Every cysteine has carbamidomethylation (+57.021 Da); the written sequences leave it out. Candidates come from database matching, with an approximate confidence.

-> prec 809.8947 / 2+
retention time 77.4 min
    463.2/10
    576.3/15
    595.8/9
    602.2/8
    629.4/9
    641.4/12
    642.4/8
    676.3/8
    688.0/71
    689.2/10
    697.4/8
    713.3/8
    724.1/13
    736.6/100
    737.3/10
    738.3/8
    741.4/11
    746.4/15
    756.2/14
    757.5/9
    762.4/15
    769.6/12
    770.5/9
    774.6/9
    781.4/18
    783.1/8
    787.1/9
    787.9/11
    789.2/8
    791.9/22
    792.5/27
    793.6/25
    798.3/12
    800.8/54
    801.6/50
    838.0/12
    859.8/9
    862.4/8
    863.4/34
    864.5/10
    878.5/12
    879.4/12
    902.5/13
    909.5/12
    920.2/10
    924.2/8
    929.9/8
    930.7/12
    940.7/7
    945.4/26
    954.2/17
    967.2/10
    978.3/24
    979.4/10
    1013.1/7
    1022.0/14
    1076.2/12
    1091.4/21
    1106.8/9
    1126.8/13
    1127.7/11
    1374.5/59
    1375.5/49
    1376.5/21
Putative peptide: FPPWLDTWLQCR
How sure: confident, 99%
Close rivals: nothing close
Formula: C77H107N19O18S; Monoisotopic mass: 1617.7762 Da; Error: -0.8 ppm; Explained intensity: 45%; Precursor neutral mass: 1617.775 Da; Stretches of unproven order: P3-W4, Q10-R12
What each peak is: y3 at 463.2, y4 at 576.3, y5 at 762.4, y6 at 863.4, y7 at 978.3, y8 at 1091.4, y10 at 1374.5, y10²⁺ at 688.0, y11²⁺ at 736.6, b5 at 641.4, b6 at 756.2, p-H2O²⁺ at 800.8, y6+i at 864.5, y7+i at 979.4, y10+i at 1375.5

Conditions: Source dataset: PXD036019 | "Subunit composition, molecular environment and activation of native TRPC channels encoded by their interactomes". Species listed for the study: Mus musculus and Rattus norvegicus. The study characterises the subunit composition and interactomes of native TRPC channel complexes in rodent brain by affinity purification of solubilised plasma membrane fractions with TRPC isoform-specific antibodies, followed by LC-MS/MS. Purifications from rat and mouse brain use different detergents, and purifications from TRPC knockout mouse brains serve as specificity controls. The sample: material: brain plasma membrane-enriched fraction; extract: solubilised in ComplexioLyte CL-91. Protease for the digest: trypsin. Fragmentation = CID. Fragments were measured at unit resolution, so match them within 0.5 m/z.